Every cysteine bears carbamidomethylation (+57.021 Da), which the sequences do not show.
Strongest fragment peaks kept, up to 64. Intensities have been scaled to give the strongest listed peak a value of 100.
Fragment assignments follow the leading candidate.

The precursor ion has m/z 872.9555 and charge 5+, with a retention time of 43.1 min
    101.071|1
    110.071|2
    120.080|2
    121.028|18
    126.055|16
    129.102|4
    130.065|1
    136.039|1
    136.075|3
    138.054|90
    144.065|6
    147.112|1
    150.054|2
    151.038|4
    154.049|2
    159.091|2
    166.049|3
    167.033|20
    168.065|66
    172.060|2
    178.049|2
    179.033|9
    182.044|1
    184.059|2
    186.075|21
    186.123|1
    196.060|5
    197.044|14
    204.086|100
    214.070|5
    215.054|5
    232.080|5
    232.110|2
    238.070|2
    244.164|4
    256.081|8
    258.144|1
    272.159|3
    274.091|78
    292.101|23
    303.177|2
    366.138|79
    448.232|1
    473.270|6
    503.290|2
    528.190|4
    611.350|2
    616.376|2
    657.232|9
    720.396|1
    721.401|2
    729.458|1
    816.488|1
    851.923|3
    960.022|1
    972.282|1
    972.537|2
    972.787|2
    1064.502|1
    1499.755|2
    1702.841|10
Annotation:
y2 +QR 303.177
y4 +TV 503.290
y5 +L 616.376
y6 +I 729.458
y7 +S 816.488
a2 232.110
oxonium HexNAc fragment 138.054
oxonium HexNAc fragment 144.065
oxonium HexNAc-2H2O 168.065
oxonium HexNAc-H2O 186.075
oxonium HexNAc 204.086
oxonium NeuAc-H2O 274.091
oxonium NeuAc 292.101
oxonium HexHexNAc 366.138
oxonium Hex2HexNAc 528.190
oxonium HexHexNAcNeuAc 657.232
Y1^2+ 851.923
Y0 1499.755
Y1 1702.841
imm Q 101.071
imm F 120.080
imm Y 136.075
ID: CVYN(HexNAc5Hex6NeuAc3)FSILTVQR
Confidence in the match: 0.90
Mods: an N-glycan of composition HexNAc5Hex6NeuAc3 on N4
Precursor mass error: -4.4 ppm
Bond coverage: 5 of 11
From protein: Lipocalin/cytosolic fatty-acid binding domain-containing protein (LOC100050100, A0A9L0RPN5)
Order not fixed by the main ion series: C1-F5, T9-V10, Q11-R12

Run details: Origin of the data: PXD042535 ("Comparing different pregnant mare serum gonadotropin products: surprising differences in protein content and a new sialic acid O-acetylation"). Material from Equus caballus was analysed. Sample details: material: pregnant mare serum gonadotropin product; product: company A. Digestion of the proteins employed trypsin. Note that the instrument was Q Exactive.